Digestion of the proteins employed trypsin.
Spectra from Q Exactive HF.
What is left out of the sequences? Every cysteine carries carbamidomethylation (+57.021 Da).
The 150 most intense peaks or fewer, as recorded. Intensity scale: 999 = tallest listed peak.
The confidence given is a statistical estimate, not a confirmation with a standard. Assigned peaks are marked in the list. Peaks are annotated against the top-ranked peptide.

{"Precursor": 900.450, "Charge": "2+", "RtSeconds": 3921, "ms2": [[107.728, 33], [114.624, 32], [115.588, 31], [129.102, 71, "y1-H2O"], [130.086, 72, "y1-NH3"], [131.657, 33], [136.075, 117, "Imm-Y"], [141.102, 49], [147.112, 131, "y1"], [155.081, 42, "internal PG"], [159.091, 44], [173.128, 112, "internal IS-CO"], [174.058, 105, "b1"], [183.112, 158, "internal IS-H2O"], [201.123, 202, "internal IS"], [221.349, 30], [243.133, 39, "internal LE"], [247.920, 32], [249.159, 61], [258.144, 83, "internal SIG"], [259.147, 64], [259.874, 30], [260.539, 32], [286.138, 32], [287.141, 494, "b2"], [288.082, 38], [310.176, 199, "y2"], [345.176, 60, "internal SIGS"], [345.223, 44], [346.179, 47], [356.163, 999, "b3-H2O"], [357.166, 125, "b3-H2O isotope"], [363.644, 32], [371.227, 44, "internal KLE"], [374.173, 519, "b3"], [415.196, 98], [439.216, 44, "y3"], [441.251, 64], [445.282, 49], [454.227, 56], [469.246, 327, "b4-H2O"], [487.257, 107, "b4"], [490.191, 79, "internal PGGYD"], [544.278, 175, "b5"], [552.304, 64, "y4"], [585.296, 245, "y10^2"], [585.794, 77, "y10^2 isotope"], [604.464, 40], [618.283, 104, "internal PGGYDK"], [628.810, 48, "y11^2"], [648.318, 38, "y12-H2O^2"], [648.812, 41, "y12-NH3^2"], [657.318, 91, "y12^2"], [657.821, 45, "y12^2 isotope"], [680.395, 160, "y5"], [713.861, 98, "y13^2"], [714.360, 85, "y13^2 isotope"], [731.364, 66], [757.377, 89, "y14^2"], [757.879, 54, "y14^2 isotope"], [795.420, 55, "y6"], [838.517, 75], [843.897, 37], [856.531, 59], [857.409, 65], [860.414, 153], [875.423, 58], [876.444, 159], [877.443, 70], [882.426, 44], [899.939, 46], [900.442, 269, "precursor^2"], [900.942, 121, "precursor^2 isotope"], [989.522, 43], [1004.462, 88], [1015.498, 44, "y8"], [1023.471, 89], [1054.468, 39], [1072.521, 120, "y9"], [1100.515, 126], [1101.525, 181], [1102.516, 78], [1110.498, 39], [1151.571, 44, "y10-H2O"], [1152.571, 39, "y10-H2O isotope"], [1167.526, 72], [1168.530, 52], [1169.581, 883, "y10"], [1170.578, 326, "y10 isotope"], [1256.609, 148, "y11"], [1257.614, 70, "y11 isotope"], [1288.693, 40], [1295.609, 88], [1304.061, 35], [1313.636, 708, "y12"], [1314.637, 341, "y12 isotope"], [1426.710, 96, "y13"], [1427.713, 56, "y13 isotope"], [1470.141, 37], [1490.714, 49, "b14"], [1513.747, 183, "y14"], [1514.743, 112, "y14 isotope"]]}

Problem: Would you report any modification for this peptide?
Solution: Yes, acetylation on the N-terminus.

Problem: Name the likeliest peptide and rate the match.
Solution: (ac)-MISIGSPGGYDKLEYK, probability 99%

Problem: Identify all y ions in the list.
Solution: y1, y2, y3, y4, y5, y6, y8, y9, y10, y11, y12, y13 and y14.

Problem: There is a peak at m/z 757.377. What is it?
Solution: m/z 757.377 = y14^2; the last 14 residues (SIGSPGGYDKLEYK), charge 2+.